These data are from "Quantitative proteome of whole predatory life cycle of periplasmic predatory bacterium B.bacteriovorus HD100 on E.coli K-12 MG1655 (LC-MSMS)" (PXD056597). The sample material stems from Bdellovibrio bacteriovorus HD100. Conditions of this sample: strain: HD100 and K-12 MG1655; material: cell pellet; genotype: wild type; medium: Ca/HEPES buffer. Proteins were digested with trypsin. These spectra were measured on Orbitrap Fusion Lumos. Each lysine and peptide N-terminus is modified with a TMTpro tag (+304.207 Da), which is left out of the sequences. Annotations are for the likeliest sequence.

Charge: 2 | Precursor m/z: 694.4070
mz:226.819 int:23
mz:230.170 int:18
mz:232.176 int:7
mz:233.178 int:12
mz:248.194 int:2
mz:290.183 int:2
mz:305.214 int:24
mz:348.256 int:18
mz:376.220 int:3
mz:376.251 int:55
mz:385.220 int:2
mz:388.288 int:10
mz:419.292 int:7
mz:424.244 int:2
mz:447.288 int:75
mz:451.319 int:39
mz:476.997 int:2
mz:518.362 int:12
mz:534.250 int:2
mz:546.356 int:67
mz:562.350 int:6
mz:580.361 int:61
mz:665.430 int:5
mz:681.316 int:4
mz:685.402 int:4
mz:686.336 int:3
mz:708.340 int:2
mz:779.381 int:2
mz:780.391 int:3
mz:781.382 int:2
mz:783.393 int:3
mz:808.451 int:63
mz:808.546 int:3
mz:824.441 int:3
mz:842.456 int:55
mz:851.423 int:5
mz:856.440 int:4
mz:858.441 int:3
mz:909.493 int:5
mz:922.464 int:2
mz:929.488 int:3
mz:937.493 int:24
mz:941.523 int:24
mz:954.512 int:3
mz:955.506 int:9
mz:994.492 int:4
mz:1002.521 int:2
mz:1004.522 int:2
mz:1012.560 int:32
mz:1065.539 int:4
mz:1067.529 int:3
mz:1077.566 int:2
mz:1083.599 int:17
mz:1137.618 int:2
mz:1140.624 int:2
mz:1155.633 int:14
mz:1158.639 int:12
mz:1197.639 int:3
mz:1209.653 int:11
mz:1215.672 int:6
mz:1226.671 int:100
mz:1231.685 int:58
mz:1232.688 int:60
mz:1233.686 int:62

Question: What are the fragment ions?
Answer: y(1) +K 451.32, y(2) +E 580.36, y(4) +FD 842.46, y(5) +V 941.52, y(6) +A 1012.56, b(1) +A 376.25, b(2) +A 447.29, b(3) +V 546.36, b(5) +FD 808.45, b(6) +E 937.49, y(2)-H2O 562.35, y(4)-H2O 824.44, a(1) 348.26, a(2) 419.29, a(3) 518.36, a(6) 909.49, precursor-H2O++ 685.40, cleaved tag 305.21

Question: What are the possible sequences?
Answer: AAVFDEK (prob. 90%)

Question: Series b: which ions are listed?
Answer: b1, b2, b3, b5 and b6.

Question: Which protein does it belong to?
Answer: peptidylprolyl isomerase (ppiD, Q6MRQ5), residues 237 to 243.